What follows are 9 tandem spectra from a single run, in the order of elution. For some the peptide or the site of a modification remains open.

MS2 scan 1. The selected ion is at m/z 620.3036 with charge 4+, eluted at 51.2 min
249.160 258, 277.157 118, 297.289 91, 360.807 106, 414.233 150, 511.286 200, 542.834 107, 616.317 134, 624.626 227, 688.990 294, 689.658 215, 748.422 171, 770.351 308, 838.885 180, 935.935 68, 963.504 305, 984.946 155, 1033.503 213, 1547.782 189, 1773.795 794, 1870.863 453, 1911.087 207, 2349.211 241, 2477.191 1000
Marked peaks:
mz,ion
770.351,y14 2+
838.885,y15 2+
1773.795,y16
1870.863,y17
935.935,y17 2+
688.990,y19 3+
414.233,b4
511.286,b5
Candidates, best first:
#1 KDVAPPPPHAIEDGYRGTDDAEK | probable, 90%

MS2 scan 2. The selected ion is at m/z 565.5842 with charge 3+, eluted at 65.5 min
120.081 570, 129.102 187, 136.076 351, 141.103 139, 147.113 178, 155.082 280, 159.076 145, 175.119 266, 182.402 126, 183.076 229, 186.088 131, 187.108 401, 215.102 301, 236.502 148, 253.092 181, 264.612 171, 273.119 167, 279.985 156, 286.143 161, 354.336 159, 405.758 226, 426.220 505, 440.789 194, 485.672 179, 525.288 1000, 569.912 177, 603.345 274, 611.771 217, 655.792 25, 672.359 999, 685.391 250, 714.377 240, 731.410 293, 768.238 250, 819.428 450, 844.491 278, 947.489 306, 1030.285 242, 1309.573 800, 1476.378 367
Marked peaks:
mz,ion
175.119,y1
426.220,y3
525.288,y4
672.359,y5
819.428,y6
947.489,y7
611.771,y9 2+
1309.573,y10
183.076,b2-H2O
186.088,AN internal
273.119,ANS internal
120.081,imm F
Candidates, best first:
#1 EAANSC[+57.0215]DQFFVNHR | secure, 99%

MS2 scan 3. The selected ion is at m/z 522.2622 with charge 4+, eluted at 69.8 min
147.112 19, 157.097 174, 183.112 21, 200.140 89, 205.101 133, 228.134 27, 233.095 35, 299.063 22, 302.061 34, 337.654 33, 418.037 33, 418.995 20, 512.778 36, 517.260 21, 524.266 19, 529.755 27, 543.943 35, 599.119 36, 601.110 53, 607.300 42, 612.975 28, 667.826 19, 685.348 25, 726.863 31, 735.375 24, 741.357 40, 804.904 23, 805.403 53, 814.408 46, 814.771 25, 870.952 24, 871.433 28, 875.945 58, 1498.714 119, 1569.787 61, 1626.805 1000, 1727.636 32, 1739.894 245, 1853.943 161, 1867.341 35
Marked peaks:
mz,ion
147.112,y1
512.778,y8 2+
1569.787,y13
1626.805,y14
1739.894,y15
1853.943,y16
233.095,b2
607.300,y5-H2O
804.904,y14-H2O 2+
805.403,y14-NH3 2+
205.101,a2
200.140,NL-CO internal
228.134,NL internal
Candidates, best first:
#1 TMNLGTVSEERRSVESYK | probable, 90%

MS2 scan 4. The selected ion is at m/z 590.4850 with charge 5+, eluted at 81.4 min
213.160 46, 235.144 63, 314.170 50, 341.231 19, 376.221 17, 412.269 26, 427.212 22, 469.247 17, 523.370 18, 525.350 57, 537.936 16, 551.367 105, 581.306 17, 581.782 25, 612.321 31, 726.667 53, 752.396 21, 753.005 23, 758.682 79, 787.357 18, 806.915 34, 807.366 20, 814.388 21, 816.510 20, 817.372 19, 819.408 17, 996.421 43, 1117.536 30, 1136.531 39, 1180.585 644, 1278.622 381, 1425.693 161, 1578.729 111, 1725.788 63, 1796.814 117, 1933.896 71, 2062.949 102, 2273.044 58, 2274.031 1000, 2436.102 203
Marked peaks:
mz,ion
376.221,y4
1278.622,y11
1578.729,y14
1725.788,y15
1933.896,y17
2274.031,y21
758.682,y21 3+
314.170,b3
213.160,IV internal
Candidates, best first:
#1 AEIVVYPDAGHAFNADYRPGYHEASAK | probable, 90%

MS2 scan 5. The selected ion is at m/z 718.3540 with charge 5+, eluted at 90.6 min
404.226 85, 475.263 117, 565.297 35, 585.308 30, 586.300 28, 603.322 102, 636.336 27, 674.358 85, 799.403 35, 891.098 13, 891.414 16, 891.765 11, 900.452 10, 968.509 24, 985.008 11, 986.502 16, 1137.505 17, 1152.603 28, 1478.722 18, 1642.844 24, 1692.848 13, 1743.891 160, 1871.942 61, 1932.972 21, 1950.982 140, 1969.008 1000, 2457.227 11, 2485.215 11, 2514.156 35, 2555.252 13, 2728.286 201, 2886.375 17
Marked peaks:
mz,ion
404.226,y4
475.263,y5
603.322,y6
674.358,y7
1478.722,b14
1692.848,b16
2485.215,b23
891.098,b25 3+
2728.286,b26
585.308,y6-H2O
586.300,y6-NH3
2457.227,a23
Candidates, best first:
#1 TLNDAVEVKHADNALTFGPRDGYADGWAQAGTAR | probable, 90%

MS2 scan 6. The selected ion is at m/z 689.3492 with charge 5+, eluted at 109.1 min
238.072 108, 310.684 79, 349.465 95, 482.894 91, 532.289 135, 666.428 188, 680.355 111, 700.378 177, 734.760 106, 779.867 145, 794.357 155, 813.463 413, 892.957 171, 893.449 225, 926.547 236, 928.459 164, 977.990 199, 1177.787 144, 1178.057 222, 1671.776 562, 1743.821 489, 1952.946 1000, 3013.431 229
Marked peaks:
mz,ion
1671.776,y14
928.459,y16 2+
1952.946,y17
532.289,b5
700.378,b7
813.463,b8
926.547,b9
Candidates, best first:
#1 AANKFPAIIYGGSEAPIAIELDHDQVMNMQAK | probable, 90%

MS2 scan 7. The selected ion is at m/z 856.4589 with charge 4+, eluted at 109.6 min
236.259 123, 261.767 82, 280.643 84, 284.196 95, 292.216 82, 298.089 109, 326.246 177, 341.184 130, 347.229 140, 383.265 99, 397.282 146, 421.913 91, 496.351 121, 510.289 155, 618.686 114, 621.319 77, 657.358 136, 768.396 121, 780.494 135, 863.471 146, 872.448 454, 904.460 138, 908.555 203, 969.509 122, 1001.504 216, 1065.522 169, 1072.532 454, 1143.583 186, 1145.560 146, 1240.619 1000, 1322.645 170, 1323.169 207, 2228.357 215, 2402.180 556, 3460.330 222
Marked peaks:
mz,ion
347.229,y3
510.289,y4
657.358,y5
872.448,y7
1001.504,y8
1072.532,y9
1143.583,y10
1240.619,y11
2402.180,y22
326.246,b3
397.282,b4
496.351,b5
780.494,b8
908.555,b10
768.396,y6-NH3
284.196,LVA internal
341.184,TPAA internal
383.265,LVAV internal
Candidates, best first:
#1 ILVAVGNIAGISSVDDQVKTTTPAAESQFYTVK | probable, 90%

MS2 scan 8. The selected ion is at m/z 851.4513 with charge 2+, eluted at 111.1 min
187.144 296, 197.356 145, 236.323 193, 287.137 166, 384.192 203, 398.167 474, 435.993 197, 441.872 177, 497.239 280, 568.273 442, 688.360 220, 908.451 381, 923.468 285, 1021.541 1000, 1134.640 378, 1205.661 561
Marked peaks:
mz,ion
908.451,y8
1021.541,y9
1205.661,y11
398.167,b4
497.239,b5
568.273,b6
287.137,ASQ internal
Candidates, best first:
#1 [-17.0265]-QASQVAILNANYIASR | probable, 90%

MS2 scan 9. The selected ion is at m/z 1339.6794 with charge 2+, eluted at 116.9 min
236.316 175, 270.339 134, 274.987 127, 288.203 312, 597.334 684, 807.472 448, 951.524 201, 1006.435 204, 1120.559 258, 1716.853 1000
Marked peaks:
mz,ion
288.203,y2
597.334,y5
807.472,y7
1716.853,y15
Candidates, best first:
#1 TLFTVSAGGQPTYSQDFAPLPPDIR | uncertain, 60%
#2 another sequence or form | uncertain, 40%

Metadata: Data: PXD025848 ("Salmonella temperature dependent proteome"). The sample was taken from Salmonella enterica subsp. enterica serovar Typhimurium str. 14028S. Recorded for this sample: strain: 14028s (NCTC 12023); genotype: wild type; material: whole cell lysate; treatment: growth temperature 20 °C; medium: LB medium. The protease here was trypsin. The mass spectrometer was Q Exactive.